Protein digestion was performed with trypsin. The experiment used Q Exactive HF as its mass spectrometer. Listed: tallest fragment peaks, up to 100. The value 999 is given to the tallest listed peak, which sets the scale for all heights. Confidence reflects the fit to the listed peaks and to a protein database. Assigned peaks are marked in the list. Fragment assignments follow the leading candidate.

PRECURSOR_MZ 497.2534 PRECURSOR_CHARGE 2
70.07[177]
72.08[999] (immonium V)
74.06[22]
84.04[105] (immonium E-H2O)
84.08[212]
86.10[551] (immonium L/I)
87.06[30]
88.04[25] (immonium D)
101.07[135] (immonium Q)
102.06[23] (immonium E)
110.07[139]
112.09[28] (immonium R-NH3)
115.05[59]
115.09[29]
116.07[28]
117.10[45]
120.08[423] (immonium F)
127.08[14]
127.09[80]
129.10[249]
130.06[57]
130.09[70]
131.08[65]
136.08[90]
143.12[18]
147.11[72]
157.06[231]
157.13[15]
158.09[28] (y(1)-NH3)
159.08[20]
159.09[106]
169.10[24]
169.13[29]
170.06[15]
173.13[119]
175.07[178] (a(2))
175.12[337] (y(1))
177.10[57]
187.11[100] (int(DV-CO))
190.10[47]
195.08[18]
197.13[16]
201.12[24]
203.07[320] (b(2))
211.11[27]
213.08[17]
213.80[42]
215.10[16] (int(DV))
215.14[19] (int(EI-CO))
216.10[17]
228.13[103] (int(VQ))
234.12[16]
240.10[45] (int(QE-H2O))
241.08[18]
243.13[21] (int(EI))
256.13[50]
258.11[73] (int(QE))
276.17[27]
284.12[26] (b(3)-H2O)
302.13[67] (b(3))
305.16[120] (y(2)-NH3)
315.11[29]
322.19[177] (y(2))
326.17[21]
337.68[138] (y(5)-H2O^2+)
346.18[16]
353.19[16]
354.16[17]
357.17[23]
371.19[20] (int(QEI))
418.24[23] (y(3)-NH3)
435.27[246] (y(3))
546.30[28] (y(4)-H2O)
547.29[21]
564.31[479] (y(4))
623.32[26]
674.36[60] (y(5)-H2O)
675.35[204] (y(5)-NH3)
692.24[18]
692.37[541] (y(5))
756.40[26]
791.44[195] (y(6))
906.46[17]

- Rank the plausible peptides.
  1. SDVQEIFR, probability 99%

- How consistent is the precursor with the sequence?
  With a calculated m/z of 497.2536, the error comes to -0.5 ppm.

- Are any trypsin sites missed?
  No missed cleavages.